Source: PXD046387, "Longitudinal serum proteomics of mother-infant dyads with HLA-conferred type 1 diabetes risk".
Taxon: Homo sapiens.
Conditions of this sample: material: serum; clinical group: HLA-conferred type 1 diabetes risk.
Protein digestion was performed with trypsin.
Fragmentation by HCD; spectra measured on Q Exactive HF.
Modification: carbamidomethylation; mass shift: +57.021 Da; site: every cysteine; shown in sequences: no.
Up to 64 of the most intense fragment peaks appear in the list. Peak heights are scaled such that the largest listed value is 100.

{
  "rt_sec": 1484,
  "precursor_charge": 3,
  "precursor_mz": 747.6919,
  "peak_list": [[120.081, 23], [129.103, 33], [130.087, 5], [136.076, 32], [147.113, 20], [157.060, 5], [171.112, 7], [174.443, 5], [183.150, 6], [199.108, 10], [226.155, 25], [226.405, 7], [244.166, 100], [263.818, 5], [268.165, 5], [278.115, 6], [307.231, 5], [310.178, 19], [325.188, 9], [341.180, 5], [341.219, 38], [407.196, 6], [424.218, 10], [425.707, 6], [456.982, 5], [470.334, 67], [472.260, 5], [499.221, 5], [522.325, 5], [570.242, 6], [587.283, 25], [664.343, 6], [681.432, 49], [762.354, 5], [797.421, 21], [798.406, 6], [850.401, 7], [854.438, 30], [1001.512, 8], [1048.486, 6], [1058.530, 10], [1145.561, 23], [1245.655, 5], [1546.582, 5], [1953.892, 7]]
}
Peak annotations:
mz,ion
147.113,y(1)
310.178,y(2)
424.218,y(3)
587.283,y(4)
797.421,y(6)
854.438,y(7)
1001.512,y(8)
1058.530,y(9)
1145.561,y(10)
226.155,b(2)
341.180,b(3)
664.343,b(6)
850.401,b(8)
425.707,b(8)++
499.221,b(9)++
129.103,y(1)-H2O
130.087,y(1)-NH3
407.196,y(3)-NH3
1048.486,y(19)-NH3++
762.354,b(15)-H2O++
268.165,internal GPI
278.115,internal YN
120.081,immonium F
136.076,immonium Y
Candidate: KPDVSHGEM[Oxidation]VSGFGPIYNYK
Match confidence: 0.99
Elemental formula: C101H149N25O31S
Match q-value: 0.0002
Protein: C4b-binding protein alpha chain (C4BPA, P04003)
Organism: Homo sapiens
Precursor neutral mass: 2240.054 Da
Order not shown by the fragments: K1-P2, V4-H6, G7-E8, P15-I16